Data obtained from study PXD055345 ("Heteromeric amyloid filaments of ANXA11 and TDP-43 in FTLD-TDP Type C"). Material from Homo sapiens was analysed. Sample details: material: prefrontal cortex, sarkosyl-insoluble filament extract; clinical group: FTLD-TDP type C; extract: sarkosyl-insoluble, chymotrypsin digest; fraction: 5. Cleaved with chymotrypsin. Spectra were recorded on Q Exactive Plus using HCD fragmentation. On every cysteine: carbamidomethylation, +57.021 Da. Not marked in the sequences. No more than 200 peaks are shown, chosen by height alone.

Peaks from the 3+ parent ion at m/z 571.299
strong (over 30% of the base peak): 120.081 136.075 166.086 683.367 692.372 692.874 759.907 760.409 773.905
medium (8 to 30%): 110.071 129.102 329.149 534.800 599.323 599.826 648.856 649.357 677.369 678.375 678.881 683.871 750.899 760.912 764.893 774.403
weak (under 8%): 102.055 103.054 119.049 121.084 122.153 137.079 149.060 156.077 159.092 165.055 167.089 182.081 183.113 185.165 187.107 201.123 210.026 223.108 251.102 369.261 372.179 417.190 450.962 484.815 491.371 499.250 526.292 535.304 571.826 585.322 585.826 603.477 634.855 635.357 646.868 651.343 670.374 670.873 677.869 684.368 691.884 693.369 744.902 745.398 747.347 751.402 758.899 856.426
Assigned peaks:
| m/z | ion |
|---|---|
| 166.086 | y1 |
| 329.149 | y2 |
| 369.261 | b3 |
| 534.800 | b9^2 |
| 599.323 | b10^2 |
| 648.856 | b11^2 |
| 692.372 | b12^2 |
| 773.905 | b13^2 |
| 526.292 | b9-NH3^2 |
| 683.367 | b12-H2O^2 |
| 764.893 | b13-H2O^2 |
| 185.165 | a2 |
| 183.113 | int. SI-H2O |
| 187.107 | int. VS |
| 201.123 | int. SI |
| 223.108 | int. SY-CO |
| 251.102 | int. SY |
| 102.055 | imm E |
| 120.081 | imm F |
| 136.075 | imm Y |
| 121.084 | imm F+i |
| 137.079 | imm Y+i |
| 167.089 | y1+i |
| 535.304 | b9^2+i |
| 599.826 | b10^2+i |
| 649.357 | b11^2+i |
| 683.871 | b12-H2O^2+i |
| 684.368 | b12-H2O^2+2i |
| 692.874 | b12^2+i |
| 774.403 | b13^2+i |
Candidate: VLRPSIMRDEVSYF (90%)
Theoretical neutral mass: 1710.8763 Da
From protein: Inactive phospholipase C-like protein 1 (PLCL1, Q15111)
Protein's organism: Homo sapiens
Stretches of unproven order: V1-R3, P4-D9